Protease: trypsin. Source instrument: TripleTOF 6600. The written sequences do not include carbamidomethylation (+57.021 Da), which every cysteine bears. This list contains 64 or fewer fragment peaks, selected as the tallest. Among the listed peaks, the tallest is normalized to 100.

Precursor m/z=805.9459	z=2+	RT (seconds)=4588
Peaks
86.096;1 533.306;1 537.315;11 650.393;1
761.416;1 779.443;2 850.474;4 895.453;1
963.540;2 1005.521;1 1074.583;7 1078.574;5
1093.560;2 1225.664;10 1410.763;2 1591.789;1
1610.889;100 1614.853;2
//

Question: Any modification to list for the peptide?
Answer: None to report.

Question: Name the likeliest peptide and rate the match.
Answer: SLGKFDLAEIPPAPR
Probability: 99%

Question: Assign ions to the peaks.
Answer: imm L/I (86.096), b5 (533.306), y5 (537.315), y6 (650.393), b7 (761.416), y7 (779.443), y8 (850.474), b10 (1074.583), y10 (1078.574), y11 (1225.664), y13 (1410.763), p (1610.889)

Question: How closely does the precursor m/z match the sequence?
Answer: Against the calculated m/z of 805.9487, the error is -3.4 ppm.

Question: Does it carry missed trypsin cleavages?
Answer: The peptide has 1, after K4.

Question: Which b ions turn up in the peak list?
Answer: b5, b7 and b10.